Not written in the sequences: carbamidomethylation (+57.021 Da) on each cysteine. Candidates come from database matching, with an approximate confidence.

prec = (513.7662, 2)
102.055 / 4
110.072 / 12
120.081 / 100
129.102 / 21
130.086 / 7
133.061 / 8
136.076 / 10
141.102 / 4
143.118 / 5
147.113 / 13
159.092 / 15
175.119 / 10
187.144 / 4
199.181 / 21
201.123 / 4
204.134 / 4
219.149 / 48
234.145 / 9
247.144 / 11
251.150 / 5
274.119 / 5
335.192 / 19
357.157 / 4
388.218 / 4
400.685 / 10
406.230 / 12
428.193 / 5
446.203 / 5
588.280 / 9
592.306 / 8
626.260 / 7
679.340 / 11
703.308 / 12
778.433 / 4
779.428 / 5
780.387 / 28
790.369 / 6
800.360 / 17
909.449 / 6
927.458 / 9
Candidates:
#1 VFTSWATSK | very high, 99%
Chemical formula: C48H71N11O14
Theoretical neutral mass: 1025.5182 Da
Bond coverage: 8 of 8
Observed mass: 1025.518 Da
Labelled peaks: 120.081 imm. F, 129.102 y1-H2O, 130.086 y1-NH3, 147.113 y1, 159.092 imm. W, 219.149 a2, 234.145 y2, 247.144 b2, 274.119 int. SW, 335.192 y3, 388.218 y4-H2O, 406.230 y4, 446.203 int. TSWA, 592.306 y5, 679.340 y6, 780.387 y7, 909.449 y8-H2O, 927.458 y8

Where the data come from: The enzyme used for digestion was trypsin. Recorded with HCD fragmentation (instrument: Q Exactive HF).